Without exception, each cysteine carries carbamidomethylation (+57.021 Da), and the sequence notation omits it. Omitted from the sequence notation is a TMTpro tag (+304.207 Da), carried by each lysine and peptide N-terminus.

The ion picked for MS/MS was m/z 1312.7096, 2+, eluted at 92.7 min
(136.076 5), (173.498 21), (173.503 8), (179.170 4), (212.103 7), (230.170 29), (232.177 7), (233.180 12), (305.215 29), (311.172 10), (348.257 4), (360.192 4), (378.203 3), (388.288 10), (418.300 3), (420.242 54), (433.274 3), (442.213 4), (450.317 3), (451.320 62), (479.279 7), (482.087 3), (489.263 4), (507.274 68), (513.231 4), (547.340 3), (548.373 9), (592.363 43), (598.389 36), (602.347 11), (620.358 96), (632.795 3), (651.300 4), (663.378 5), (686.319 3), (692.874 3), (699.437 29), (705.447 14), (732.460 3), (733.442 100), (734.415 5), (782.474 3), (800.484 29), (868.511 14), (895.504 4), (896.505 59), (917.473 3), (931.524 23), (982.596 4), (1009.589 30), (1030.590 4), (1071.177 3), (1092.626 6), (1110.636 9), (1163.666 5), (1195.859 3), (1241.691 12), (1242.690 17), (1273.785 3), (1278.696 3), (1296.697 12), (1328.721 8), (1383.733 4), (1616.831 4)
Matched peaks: y1 at 451.320, y2 at 598.389, y3 at 699.437, y4 at 800.484, y5 at 931.524, y6 at 1030.590, y8 at 1241.691, y9 at 1328.721, b1 at 420.242, b2 at 507.274, b3 at 620.358, b4 at 733.442, b5 at 896.505, b6 at 1009.589, b7 at 1110.636, b9 at 1296.697, b10 at 1383.733, y4-H2O at 782.474, b2-H2O at 489.263, b3-H2O at 602.347, b7-H2O at 1092.626, b8-H2O at 1163.666, b9-H2O at 1278.696, a2 at 479.279, a3 at 592.363, a4 at 705.447, a5 at 868.511, internal-PN at 212.103, internal-PNV at 311.172, internal-YLT-H2O at 360.192, internal-YLT at 378.203, internal-PNVM at 442.213, Imm-Y at 136.076, cleaved tag at 305.215, y8 isotope at 1242.690
Best hit: DSIIYLTADSPNVMTTFK
Confidence: 0.99
Monoisotopic mass: 2623.4064 Da
Share of listed intensity explained: 83%
Bond coverage: 15 of 17
Neutral mass: 2623.405 Da

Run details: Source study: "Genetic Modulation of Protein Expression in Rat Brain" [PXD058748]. The sample was prepared from Rattus norvegicus. Sample details: material: whole brain. The proteins had been digested by trypsin. Recorded with HCD fragmentation (instrument: Orbitrap Fusion).